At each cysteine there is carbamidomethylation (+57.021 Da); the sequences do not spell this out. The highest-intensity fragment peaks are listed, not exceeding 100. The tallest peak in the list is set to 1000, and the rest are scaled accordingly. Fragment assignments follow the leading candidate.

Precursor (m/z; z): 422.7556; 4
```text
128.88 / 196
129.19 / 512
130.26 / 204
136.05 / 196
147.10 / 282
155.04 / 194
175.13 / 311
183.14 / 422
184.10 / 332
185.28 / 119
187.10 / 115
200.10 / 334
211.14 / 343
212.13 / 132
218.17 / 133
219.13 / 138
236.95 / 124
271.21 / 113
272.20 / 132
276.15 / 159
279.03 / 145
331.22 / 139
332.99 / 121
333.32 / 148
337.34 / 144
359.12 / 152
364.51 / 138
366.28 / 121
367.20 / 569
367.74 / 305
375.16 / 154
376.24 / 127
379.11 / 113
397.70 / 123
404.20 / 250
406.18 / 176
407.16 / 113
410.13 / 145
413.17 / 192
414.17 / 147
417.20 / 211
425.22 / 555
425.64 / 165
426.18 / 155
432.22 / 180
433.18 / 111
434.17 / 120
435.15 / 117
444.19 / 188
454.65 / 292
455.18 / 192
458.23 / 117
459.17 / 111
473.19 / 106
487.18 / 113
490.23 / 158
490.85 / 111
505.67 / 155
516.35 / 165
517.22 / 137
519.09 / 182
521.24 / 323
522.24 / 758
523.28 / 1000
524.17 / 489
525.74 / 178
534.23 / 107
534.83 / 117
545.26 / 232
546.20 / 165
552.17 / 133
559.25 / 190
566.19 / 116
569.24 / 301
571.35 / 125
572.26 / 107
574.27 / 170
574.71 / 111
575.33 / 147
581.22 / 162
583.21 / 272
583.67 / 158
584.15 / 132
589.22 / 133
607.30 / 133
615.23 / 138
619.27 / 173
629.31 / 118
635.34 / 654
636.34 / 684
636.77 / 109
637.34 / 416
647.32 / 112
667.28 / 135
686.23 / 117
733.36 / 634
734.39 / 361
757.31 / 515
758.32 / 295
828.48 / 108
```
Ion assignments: 147.10 -> y1+ | 522.24 -> y4+ | 619.27 -> y5+ | 129.19 -> y1-H2O+ | 136.05 -> imm Y
Best hit: EKGLTLVTNLPVYIK
Est. probability: 55%
Other candidates: something unlisted (confidence 45%)

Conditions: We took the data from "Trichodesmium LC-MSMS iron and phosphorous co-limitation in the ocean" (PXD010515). The sample derives from Trichodesmium erythraeum IMS101. Protease used: trypsin. Mass spectrometer used: Orbitrap Fusion. Fragment m/z values are accurate only to about 0.5.